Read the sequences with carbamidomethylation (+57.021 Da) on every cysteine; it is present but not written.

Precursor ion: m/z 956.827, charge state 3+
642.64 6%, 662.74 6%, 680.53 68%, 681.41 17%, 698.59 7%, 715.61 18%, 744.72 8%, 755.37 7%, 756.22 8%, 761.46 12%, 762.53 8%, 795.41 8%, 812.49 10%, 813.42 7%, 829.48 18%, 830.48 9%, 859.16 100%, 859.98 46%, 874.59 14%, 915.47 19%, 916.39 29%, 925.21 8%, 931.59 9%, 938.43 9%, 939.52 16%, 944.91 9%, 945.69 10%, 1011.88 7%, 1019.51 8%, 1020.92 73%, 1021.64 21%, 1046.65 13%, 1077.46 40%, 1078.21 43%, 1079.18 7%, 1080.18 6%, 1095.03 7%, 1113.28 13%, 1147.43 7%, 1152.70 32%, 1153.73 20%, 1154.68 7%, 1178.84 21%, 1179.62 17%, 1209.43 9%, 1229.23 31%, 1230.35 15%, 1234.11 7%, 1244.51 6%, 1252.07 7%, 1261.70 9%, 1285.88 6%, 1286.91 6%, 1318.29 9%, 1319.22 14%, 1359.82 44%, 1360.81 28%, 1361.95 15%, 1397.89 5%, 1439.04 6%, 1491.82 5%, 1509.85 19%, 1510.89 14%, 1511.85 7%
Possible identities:
1) GQILTMANPIIGN[+0.9840]GGAPDTTALDELGLSK	probable, 95%
Chemical formula: C123H206N32O44S
Calculated mass: 2867.4586 Da
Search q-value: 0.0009
Stretches of unproven order: G1-I3, P9-I10, G12-G14, G15-A16, P17-T19, D23-G26, S28-K29
Annotation:
y13++: 680.53
y15++: 744.72
b16++: 755.37
y7: 761.46
y7 M+1: 762.53
b8-NH3: 812.49
b8: 829.48
y18++: 859.16
y8: 874.59
y19++: 915.47
y9: 945.69
y21++: 1020.92
b10-H2O: 1021.64
y10: 1046.65
y22++: 1077.46
y23++: 1113.28
b11: 1152.70
b11 M+1: 1153.73
y24++: 1178.84
y25++: 1229.23
b26++: 1261.70
y26++: 1285.88
b27++: 1318.29
y13: 1359.82
y13 M+1: 1360.81
b16-H2O: 1491.82
b16: 1509.85
b16 M+1: 1510.89

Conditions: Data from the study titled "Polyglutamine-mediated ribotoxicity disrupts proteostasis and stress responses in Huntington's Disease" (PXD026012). Species in the dataset: Homo sapiens and Mus musculus. The sample: method: CID, ion trap MS/MS peak list (MaxQuant). The proteins were cleaved with trypsin. MS2 resolution: low (0.5 m/z tolerance).